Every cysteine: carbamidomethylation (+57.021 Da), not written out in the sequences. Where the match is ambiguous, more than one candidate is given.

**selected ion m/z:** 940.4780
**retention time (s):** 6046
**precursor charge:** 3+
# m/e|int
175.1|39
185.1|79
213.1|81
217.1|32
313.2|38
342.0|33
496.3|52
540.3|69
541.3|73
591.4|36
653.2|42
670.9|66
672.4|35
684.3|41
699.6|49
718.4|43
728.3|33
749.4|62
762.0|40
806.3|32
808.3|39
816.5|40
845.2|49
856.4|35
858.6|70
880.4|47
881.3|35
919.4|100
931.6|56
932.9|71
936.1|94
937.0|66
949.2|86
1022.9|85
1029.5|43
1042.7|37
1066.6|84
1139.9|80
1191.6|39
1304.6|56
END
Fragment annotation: 175.1 -> y1+ +R | 816.5 -> y7+ | 1042.7 -> y9+ +EP | 949.2 -> y17++ | 1022.9 -> y18++ +F | 1139.9 -> y20++ +FS | 1304.6 -> y23++ +EAE | 213.1 -> b2+ +VL | 342.0 -> b3+ +E | 684.3 -> b12++ | 185.1 -> a2+
Top hit: VLEAEFSFPYLAHAAMEPLNATIER
Certainty: 90%
Modified residues: none | Formula: C129H195N31O38S | Error: +4.3 ppm | Share of listed intensity explained: 30% | Cleavages seen: 9 of 24 | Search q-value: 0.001 | Observed mass: 2818.412 Da | Residues the ladder does not order: V1-L2, A4-E5, F6-S7, P9-A12, H13-M16, E17-P18, L19-E24

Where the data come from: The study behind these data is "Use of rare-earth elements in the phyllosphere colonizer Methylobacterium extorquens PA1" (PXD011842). The sample originates from Methylorubrum extorquens PA1. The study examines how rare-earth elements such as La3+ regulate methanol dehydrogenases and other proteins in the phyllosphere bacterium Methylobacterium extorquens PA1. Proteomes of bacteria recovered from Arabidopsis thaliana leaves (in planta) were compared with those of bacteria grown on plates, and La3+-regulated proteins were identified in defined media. Sample conditions: strain: PA1; material: bacterial cells. Digestion: trypsin. Acquisition details: instrument Orbitrap Fusion, fragmentation HCD. Expect fragment mass errors of up to 0.5 m/z.